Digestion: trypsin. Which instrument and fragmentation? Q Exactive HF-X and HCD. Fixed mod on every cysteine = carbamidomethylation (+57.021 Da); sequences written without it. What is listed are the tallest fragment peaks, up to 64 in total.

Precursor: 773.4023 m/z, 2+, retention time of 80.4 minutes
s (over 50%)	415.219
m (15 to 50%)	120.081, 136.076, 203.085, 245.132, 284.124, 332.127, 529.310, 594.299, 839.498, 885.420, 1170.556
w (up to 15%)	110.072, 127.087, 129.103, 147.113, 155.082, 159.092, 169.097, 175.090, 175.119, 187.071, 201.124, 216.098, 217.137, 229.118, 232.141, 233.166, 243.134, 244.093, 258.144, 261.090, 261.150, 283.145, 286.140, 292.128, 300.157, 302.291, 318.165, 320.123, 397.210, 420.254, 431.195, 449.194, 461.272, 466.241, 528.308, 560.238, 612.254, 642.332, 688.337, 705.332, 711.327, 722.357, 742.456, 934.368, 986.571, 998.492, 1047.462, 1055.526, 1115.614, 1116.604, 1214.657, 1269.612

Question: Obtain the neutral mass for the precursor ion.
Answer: Result 1544.790 Da; calc: (m/z − 1.00728) × 2.

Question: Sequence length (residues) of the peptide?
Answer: Length: 14 residues.

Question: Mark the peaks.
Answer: y1+ = 147.113 | y4+ = 461.272 | y7+ = 742.456 | y8+ = 839.498 | y8++ = 420.254 | y9+ = 986.571 | y10+ = 1115.614 | b2+ = 203.085 | b3+ = 332.127 | b4+ = 431.195 | b5+ = 560.238 | y1-H2O+ = 129.103 | a2+ = 175.090 | F immonium = 120.081

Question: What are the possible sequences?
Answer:
- AMEVEFPPLASLNK (confident, 99%)

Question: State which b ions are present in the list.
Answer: b2, b3, b4 and b5.

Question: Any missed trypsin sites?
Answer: It has none.

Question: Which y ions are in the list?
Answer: y1, y4, y7, y8, y9 and y10.

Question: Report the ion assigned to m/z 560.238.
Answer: m/z 560.238 is identified as b5+, representing the first 5 residues (AMEVE), charge 1+.